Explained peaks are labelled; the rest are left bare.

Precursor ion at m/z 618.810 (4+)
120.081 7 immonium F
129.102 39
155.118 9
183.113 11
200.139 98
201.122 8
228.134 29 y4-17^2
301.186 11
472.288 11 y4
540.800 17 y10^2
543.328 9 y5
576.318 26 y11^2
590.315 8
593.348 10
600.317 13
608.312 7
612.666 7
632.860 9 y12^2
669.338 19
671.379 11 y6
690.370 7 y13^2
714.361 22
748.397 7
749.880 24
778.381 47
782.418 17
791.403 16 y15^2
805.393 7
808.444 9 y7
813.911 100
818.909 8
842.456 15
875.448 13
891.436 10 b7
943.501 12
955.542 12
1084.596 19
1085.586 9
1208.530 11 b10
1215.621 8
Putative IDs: {"DFIRDMISDDLASGKHQAPVTR": "90%"}
Bond coverage: 9 of 21
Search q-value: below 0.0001
Protein: Glutamine--tRNA ligase (glnS, B2UNE7)
Location: 10-31
Organism: Akkermansia muciniphila
Measured neutral mass: 2471.211 Da
Residues the ladder does not order: D1-I7, S8-D9, S13-K15, P19-R22
Likely also present: NIAGPWMELKNPCVGPK, charge 3, m/z 618.65; its peaks: y3 301.186, y6 600.317, y7 714.361, y8 842.456, y9 955.542, y11 1215.621

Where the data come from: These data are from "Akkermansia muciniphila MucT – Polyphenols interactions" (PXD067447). The sample was prepared from Akkermansia muciniphila ATCC BAA-835. Sample details: strain: MucT (ATCC BAA-835); material: cells; medium: basal medium; treatment: vehicle control; time: 12 h. Digest: trypsin. Which instrument and fragmentation? Orbitrap Exploris 480 and HCD.